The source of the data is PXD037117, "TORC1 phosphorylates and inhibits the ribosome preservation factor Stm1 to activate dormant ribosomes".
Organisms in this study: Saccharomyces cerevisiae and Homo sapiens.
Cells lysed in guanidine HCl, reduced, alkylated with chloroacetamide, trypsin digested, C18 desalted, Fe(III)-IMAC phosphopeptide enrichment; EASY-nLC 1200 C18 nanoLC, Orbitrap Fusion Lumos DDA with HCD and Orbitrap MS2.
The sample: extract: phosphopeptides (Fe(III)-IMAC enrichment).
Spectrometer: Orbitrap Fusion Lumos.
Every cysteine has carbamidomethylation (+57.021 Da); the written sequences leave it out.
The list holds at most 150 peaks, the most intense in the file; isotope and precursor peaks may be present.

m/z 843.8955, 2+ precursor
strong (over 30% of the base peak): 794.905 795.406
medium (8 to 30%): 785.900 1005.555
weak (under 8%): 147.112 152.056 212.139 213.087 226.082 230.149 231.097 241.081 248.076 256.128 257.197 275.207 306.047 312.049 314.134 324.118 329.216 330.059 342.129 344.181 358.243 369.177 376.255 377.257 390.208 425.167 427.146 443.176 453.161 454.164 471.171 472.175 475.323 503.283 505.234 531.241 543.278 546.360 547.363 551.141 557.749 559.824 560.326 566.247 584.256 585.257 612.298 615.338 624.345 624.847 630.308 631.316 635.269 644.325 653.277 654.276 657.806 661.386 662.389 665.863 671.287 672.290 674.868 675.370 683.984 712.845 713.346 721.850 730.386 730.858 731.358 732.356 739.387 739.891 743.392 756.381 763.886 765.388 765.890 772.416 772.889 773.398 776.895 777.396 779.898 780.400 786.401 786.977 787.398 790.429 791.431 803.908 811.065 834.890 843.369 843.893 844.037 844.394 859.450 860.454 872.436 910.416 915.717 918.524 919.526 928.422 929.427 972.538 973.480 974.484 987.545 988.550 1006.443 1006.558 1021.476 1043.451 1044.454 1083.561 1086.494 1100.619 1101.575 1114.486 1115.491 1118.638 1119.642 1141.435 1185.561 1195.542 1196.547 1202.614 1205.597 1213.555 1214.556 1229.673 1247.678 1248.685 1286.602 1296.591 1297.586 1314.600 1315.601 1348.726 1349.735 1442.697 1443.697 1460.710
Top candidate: [+42.0106]-S[+79.9663]ETELSKEDAVTKK
Confidence: high
Chemical formula: C67H116N17O31P
Calculated monoisotopic mass: 1685.7761 Da
Error: +0.2 ppm
Intensity explained: 82%
Cleavages seen: 13 of 13
Observed mass: 1685.776 Da
Residues whose order the peaks leave open: none
Interpreted peaks: y1 147.11, internal-TK-H2O 212.14, internal-ET-H2O 213.09, internal-TK 230.15, internal-ET 231.10, b2-H3PO4 241.08, y2-H2O 257.20, y2 275.21, internal-LSK 329.22, b3-H3PO4 342.13, internal-TEL 344.18, y3-H2O 358.24, y3 376.26, y3 isotope 377.26, b4-H3PO4 471.17, b4-H3PO4 isotope 472.18, y4 475.32, y9++ 503.28, y5 546.36, y5 isotope 547.36, b4-H2O 551.14, b10-H3PO4++ 557.75, y10++ 559.82, y10++ isotope 560.33, b5-H3PO4 584.26, b5-H3PO4 isotope 585.26, y11-H2O++ 615.34, y11++ 624.35, y11++ isotope 624.85, b12-H3PO4++ 657.81, y6 661.39, y6 isotope 662.39, y12-H2O++ 665.86, b6-H3PO4 671.29, b6-H3PO4 isotope 672.29, y12++ 674.87, y12++ isotope 675.37, b13-H3PO4++ 721.85, y13-H2O++ 730.39, y13++ 739.39, y13++ isotope 739.89, y7-H2O 772.42, y7 790.43, y7 isotope 791.43, parent-H3PO4++ 794.91, parent-H3PO4++ isotope 795.41, parent-H2O++ 834.89, parent++ 843.89, parent++ isotope 844.39, y8 918.52, y8 isotope 919.53, b8-H3PO4 928.42, b8-H3PO4 isotope 929.43, y9-H2O 987.55, y9-H2O isotope 988.55, y9 1005.56, y9 isotope 1006.56, b9-H3PO4 1043.45, b9-H3PO4 isotope 1044.45, y10-H2O 1100.62, b10-H3PO4 1114.49, b10-H3PO4 isotope 1115.49, y10 1118.64, y10 isotope 1119.64, b9 1141.44, b11-H3PO4 1213.56, b11-H3PO4 isotope 1214.56, y11-H2O 1229.67, y11 1247.68, y11 isotope 1248.69, b12-H3PO4 1314.60, b12-H3PO4 isotope 1315.60, y12 1348.73, y12 isotope 1349.74, b13-H3PO4 1442.70, b13-H3PO4 isotope 1443.70